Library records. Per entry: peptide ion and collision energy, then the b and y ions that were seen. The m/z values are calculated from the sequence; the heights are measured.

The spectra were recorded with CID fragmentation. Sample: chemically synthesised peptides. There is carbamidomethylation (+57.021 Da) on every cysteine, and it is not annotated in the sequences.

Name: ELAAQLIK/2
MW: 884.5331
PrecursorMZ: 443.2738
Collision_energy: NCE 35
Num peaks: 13
147.113 10 y1
243.134 70 b2
260.197 220 y2
286.692 10 y5++
373.281 609 y3
378.753 130 y7++
385.208 40 b4
513.267 519 b5
572.377 10 y5
626.351 999 b6
643.414 40 y6
739.435 120 b7
756.498 10 y7

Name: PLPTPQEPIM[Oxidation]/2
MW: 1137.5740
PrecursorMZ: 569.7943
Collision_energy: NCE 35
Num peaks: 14
166.053 90 y1
211.144 60 b2
279.137 80 y2
308.197 10 b3
376.190 959 y3
409.245 420 b4
505.233 280 y4
506.297 190 b5
633.291 30 y5
634.356 220 b6
730.344 519 y6
763.398 999 b7
860.451 40 b8
973.535 310 b9

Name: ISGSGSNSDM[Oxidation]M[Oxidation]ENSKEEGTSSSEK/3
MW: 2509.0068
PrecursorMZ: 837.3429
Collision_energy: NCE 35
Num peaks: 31
345.177 23 b4
402.198 11 b5
450.219 23 y4
489.230 11 b6
537.251 34 y5
541.254 46 y10++
584.770 103 y11++
603.273 23 b7
638.299 23 y6
641.792 103 y12++
695.321 138 y7
706.313 69 y13++
779.311 103 b15++
805.332 126 b9
824.363 69 y8
853.348 207 y15++
908.354 23 b17++
910.862 207 y16++
952.368 11 b10
953.406 126 y9
954.378 494 y17++
1011.399 413 y18++
1054.915 322 y19++
1074.421 80 b21++
1083.426 735 y20++
1117.937 57 b22++
1126.942 299 y21++
1155.453 999 y22++
1182.458 57 b23++
1198.969 597 y23++
1228.446 23 b12

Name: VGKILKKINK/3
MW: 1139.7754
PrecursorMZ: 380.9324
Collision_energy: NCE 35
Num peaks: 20
147.113 13 y1
157.097 38 b2
251.671 64 y4++
261.156 26 y2
285.192 26 b3
315.719 26 y5++
320.231 64 b6++
372.261 115 y6++
374.240 64 y3
398.276 38 b4
428.803 115 y7++
440.821 64 b8++
492.850 192 y8++
497.842 90 b9++
502.335 102 y4
511.360 77 b5
521.361 999 y9++
630.430 13 y5
639.455 26 b6
856.598 26 y7

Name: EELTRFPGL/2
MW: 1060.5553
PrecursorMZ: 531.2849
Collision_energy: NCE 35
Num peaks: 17
259.092 112 b2
286.176 999 y3
315.166 11 b5++
345.700 22 y6++
372.177 79 b3
402.242 191 y7++
433.245 314 y4
437.227 101 b7++
465.738 359 b8++
466.764 67 y8++
473.224 22 b4
589.346 370 y5
629.325 56 b5
690.393 359 y6
776.394 247 b6
803.477 202 y7
930.468 45 b8

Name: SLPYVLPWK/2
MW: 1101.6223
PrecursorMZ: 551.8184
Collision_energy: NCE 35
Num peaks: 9
201.123 30 b2
430.245 30 y3
451.760 999 y7++
543.329 30 y4
560.308 20 b5
642.397 20 y5
673.392 30 b6
805.461 10 y6
902.513 180 y7

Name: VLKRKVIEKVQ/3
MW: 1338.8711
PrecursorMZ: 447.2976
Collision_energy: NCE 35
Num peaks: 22
147.076 30 y1
213.160 50 b2
246.145 10 y2
308.687 30 y5++
313.229 80 b5++
358.221 20 y6++
362.763 110 b6++
374.240 30 y3
419.305 100 b7++
422.269 40 y7++
483.827 30 b8++
497.356 20 b4
500.319 60 y8++
503.282 110 y4
547.874 120 b9++
564.367 999 y9++
597.408 310 b10++
616.366 110 y5
620.909 330 y10++
625.451 50 b5
715.435 30 y6
724.519 10 b6

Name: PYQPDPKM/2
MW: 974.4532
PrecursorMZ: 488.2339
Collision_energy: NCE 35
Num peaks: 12
261.123 80 b2
278.153 30 y2
294.147 40 y5++
375.206 999 y3
389.182 350 b3
413.708 60 b7++
587.286 160 y5
601.262 979 b5
698.314 70 b6
715.344 50 y6
826.409 20 b7
878.408 10 y7

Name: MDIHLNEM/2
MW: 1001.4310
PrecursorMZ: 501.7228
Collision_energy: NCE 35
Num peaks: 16
150.058 230 y1
247.075 108 b2
249.112 175 b4++
279.101 149 y2
360.159 40 b3
362.676 122 b6++
393.144 108 y3
427.197 999 b7++
436.203 67 y7++
506.228 40 y4
610.302 135 b5
643.287 67 y5
724.345 500 b6
756.371 175 y6
853.387 999 b7
871.398 203 y7

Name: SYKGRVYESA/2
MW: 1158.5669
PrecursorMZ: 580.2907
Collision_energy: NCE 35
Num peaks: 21
177.087 40 y2
251.103 50 b2
306.130 20 y3
346.198 20 b6++
379.198 30 b3
427.730 50 b7++
436.219 30 b4
455.243 999 y8++
469.193 110 y4
492.251 629 b8++
535.767 519 b9++
536.775 170 y9++
568.261 130 y5
592.320 80 b5
691.389 160 b6
724.362 60 y6
781.384 939 y7
854.452 280 b7
909.479 360 y8
983.495 300 b8
1070.526 10 b9

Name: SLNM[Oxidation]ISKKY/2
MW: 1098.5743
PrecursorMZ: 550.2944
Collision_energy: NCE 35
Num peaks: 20
182.081 150 y1
201.123 130 b2
263.155 10 y4++
310.176 360 y2
315.166 70 b3
393.215 20 y6++
395.710 30 b7++
438.271 130 y3
450.236 999 y7++
459.758 559 b8++
462.202 340 b4
506.778 130 y8++
525.303 350 y4
575.286 240 b5
638.387 220 y5
662.318 170 b6
785.423 130 y6
790.413 270 b7
899.466 300 y7
918.508 270 b8

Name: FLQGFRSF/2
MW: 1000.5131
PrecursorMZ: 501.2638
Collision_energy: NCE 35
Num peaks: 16
166.086 20 y1
253.118 60 y2
261.160 320 b2
371.188 440 y6++
389.218 230 b3
409.219 100 y3
418.724 50 b7++
427.730 70 y7++
446.240 40 b4
556.288 110 y4
593.308 30 b5
613.309 919 y5
741.368 999 y6
749.409 80 b6
836.441 40 b7
854.452 40 y7